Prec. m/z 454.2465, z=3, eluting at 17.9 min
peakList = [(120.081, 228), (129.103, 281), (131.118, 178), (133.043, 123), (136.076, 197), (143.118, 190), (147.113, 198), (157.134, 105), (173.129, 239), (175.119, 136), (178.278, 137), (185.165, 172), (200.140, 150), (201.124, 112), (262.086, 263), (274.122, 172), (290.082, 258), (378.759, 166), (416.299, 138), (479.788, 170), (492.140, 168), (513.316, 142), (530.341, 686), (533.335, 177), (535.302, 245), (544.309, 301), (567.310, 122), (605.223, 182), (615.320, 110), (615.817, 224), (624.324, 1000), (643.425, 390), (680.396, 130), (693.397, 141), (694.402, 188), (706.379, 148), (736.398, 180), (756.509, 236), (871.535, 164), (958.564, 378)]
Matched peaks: 147.113 -> y1 +K, 416.299 -> y3 +LR, 530.341 -> y4 +N, 643.425 -> y5 +L, 756.509 -> y6 +L, 378.759 -> y6^2+, 871.535 -> y7 +D, 958.564 -> y8 +S, 479.788 -> y8^2+, 544.309 -> y9^2+ +E, 624.324 -> y10^2+ +C[Carbamidomethyl], 274.122 -> b2 +IC[Carbamidomethyl], 605.223 -> b5 +ESD, 129.103 -> y1-H2O, 200.140 -> y3-NH3^2+, 513.316 -> y4-NH3, 535.302 -> y9-H2O^2+, 615.320 -> y10-H2O^2+, 615.817 -> y10-NH3^2+, 262.086 -> internal C[Carbamidomethyl]E-CO, 290.082 -> internal C[Carbamidomethyl]E, 492.140 -> internal C[Carbamidomethyl]ESD, 133.043 -> imm. C(cam)
Proposed peptide: IC[Carbamidomethyl]ESDLLNLRK (confidence 99%)
Mods: carbamidomethylation on C2
Formula: C57H101N17O19S
Precursor error: -0.3 ppm
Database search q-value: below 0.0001
Source protein: Transketolase-like protein 2 (Tktl2, Q9D4D4)
Protein positions: 94-104
Species: Mus musculus
Measured neutral mass: 1359.718 Da
Order taken from the database: L9-R10

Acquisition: This one is from Mus musculus. Experimental condition: material: chromatoid body from testis; genotype: control (Smg6 floxed, Ngn3-Cre negative); extract: DDX4 immunoprecipitation (chromatoid body isolation). The protease used was trypsin. Setup: LTQ Orbitrap Elite, HCD.